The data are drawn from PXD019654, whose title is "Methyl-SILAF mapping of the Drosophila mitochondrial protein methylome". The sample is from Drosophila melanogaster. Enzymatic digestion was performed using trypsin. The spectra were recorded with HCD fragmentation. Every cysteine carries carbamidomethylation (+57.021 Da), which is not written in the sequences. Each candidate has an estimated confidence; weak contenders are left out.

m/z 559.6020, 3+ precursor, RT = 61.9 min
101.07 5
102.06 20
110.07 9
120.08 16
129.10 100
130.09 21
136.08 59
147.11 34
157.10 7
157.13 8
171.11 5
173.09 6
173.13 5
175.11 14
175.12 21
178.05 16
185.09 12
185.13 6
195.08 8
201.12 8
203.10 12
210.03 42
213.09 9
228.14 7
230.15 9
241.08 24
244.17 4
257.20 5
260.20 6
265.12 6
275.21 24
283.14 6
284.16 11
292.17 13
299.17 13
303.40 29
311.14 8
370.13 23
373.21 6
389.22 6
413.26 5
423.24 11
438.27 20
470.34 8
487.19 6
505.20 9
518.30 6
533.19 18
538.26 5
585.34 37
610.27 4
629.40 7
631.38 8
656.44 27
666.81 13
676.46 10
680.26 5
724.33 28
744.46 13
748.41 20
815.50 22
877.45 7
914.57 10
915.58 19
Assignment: TKDLGGQSTTQDFTR, carrying a sodium ion in place of a proton (+21.982 Da) at an undetermined site
Match probability: 0.25
Observed mass: 1675.784 Da
Fragment annotation: Q immonium (101.07) | F immonium (120.08) | b3^2 (173.09) | y1 (175.12) | b2 (230.15) | y3 (423.24) | y11^2 (610.27) | y12^2 (666.81) | y13^2 (724.33)